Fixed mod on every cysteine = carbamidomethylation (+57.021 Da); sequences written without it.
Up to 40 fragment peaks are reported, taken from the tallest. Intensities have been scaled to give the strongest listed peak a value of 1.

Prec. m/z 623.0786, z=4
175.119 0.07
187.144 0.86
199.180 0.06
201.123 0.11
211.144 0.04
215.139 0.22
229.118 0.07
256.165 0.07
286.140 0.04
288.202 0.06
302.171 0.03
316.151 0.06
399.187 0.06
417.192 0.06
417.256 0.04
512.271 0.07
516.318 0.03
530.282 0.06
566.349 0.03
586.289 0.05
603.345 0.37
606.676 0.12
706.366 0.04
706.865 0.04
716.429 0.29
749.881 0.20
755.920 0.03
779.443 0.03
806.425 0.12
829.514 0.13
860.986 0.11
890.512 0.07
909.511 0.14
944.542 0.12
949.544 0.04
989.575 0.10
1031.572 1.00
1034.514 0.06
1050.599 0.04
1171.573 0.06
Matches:
#1 VEGAEDAPPILLIHGFGASVGHFR, probability 90%
Chemical formula: C114H173N31O32
Mass error: -0.4 ppm
Intensity explained: 17%
Precursor neutral mass: 2488.285 Da
Assignments: y17++ at 909.51, y17+++ at 606.68, a2 at 201.12, y16++ at 860.99, y1 at 175.12, b2 at 229.12, y10 at 1034.51, y11 at 1171.57, y11++ at 586.29, b3 at 286.14, y14++ at 755.92
Likely co-fragmented peptide: TISDLISVELR [z=2] - b2 at 215.14, y2 at 288.20, b3 at 302.17, b5 at 530.28, y5 at 603.35, y6 at 716.43, y7 at 829.51, y8 at 944.54, y9 at 1031.57

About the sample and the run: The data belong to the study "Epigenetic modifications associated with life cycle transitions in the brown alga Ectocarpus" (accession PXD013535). The sample was prepared from Ectocarpus siliculosus. Sample conditions: strain: Ec32; material: histones from isolated nuclei; extract: acid-extracted histones, SDS-PAGE gel band, protease digest. The digestion used trypsin. Run on Q Exactive HF-X, fragmented with HCD.